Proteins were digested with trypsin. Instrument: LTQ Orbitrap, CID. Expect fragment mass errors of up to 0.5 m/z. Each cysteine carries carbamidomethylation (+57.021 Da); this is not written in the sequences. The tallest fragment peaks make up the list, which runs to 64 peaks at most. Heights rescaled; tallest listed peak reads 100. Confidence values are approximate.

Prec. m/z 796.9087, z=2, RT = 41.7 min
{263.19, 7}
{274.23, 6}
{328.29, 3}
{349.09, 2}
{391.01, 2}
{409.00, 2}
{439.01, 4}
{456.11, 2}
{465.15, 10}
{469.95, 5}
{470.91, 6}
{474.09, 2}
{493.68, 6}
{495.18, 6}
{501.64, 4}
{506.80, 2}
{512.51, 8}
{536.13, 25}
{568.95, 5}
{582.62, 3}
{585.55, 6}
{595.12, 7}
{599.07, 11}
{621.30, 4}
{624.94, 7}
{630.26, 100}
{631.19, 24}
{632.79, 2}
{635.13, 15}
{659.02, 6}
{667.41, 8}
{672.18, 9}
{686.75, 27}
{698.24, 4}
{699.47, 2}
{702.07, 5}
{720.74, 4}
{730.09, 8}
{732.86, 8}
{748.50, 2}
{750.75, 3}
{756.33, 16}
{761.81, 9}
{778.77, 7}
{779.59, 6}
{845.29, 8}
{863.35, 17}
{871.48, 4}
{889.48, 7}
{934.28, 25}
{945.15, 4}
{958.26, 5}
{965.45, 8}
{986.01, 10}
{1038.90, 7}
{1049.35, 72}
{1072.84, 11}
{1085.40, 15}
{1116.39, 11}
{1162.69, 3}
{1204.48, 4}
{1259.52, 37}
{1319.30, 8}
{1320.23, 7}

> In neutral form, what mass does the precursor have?
1591.803 Da. Working: subtract the proton mass 1.00728 from the m/z, then multiply by 2.

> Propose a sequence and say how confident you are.
YGLPIDADIVM[Oxidation]DVR
Conf.: almost certain, 99%
Alternative assignments: none in contention

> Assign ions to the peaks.
630.26 = y11++, 1049.35 = y9+, 1259.52 = y11+, 686.75 = y12++, 934.28 = y8+, 536.13 = y4+, 863.35 = y7+, 635.13 = y5+, 958.26 = b9+, 1204.48 = b11+

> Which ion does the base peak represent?
m/z 630.26 is identified as y11++, representing the last 11 residues (PIDADIVMDVR), charge 2+.

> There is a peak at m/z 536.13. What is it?
Assignment for m/z 536.13: y4+, i.e. the last 4 residues (MDVR), charge 1+.